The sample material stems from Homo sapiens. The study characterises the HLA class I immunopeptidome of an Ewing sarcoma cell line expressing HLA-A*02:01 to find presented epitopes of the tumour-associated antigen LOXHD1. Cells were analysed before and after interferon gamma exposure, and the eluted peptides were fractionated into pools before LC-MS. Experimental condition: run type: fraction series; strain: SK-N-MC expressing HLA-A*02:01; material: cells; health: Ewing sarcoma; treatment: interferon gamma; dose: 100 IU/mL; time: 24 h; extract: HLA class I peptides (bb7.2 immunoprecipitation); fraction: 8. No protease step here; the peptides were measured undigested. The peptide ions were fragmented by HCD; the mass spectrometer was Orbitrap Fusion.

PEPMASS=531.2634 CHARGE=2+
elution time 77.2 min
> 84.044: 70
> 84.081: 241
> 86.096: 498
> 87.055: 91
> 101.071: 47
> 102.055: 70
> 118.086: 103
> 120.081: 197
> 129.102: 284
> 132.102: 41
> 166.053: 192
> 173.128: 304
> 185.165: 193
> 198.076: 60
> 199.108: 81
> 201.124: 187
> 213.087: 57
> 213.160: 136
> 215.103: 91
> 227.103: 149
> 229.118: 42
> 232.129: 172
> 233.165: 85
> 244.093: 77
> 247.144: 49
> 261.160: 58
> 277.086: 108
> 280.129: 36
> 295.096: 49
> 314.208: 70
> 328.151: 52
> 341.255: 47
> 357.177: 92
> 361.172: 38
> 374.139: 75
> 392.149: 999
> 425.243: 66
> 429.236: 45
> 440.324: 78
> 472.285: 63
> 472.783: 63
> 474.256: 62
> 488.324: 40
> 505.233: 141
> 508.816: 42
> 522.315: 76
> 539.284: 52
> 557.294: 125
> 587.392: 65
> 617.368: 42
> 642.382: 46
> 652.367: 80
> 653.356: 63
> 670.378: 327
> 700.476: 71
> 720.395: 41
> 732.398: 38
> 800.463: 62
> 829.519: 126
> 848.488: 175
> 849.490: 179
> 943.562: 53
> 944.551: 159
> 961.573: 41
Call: SLLDQIPEM[+15.9949] [almost certain]
Mass error: +1.1 ppm; Share of listed intensity explained: 53%; Bond coverage: 7 of 8; Source protein: Protein transport protein Sec24C (SEC24C, P53992); Position in protein: 600-608; Taxon: Homo sapiens; Neutral mass: 1060.512 Da; Order taken from the database: S1-L2
Ion assignments: imm(E-H2O) (84.044), imm(L/I) (86.096), imm(Q) (101.071), imm(E) (102.055), y1 (166.053), a2 (173.128), int. PE-CO (199.108), b2 (201.124), int. PE (227.103), int. LD (229.118), int. DQ (244.093), y2-H2O (277.086), y2 (295.096), b3 (314.208), y3-CH4SO (328.151), int. LDQ (357.177), y3-H2O (374.139), y3 (392.149), b4 (429.236), y4 (505.233), b5-H2O (539.284), b5 (557.294), a6 (642.382), b6-H2O (652.367), b6-NH3 (653.356), b6 (670.378)
Likely interfering peptide: VLKVFLENV, 2+, precursor 530.82. Ions: y1 (118.086), b2 (213.160), y2 (232.129), b3 (341.255), y3 (361.172), b4 (440.324), y4 (474.256), b5 (587.392), b6 (700.476), y6 (720.395), b7 (829.519), y7 (848.488), b8 (943.562), y8 (961.573)